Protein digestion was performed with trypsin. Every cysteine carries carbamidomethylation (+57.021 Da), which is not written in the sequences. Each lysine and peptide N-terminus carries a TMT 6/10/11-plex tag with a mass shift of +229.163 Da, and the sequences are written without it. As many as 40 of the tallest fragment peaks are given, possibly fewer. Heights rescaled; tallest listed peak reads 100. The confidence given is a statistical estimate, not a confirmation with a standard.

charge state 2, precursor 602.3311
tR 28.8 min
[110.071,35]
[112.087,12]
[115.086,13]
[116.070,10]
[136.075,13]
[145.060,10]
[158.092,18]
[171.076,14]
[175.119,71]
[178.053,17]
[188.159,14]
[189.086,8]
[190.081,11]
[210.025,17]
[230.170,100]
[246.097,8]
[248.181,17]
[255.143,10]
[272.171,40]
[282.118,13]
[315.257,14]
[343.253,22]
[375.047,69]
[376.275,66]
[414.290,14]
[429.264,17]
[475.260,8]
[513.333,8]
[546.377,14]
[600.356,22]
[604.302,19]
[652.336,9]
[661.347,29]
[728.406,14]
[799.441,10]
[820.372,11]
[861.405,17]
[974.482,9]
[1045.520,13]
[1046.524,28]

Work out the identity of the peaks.
112.087 imm(R-NH3); 158.092 y1-NH3+; 175.119 y1+; 230.170 whole tag; 315.257 a1+; 343.253 b1+; 414.290 b2+; 600.356 b4+; 604.302 y5+; 728.406 b5+; 799.441 b6+; 861.405 y8+

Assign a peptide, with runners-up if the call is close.
LAGEQATER
Match probability: 99%
Could also be: n/a

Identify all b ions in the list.
b1, b2, b4, b5 and b6.

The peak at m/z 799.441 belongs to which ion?
m/z 799.441 represents b6+, namely the first 6 residues (LAGEQA), charge 1+.

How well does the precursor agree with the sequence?
We calculate m/z 602.3302, so the error is +1.5 ppm.

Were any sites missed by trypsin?
Count: 0.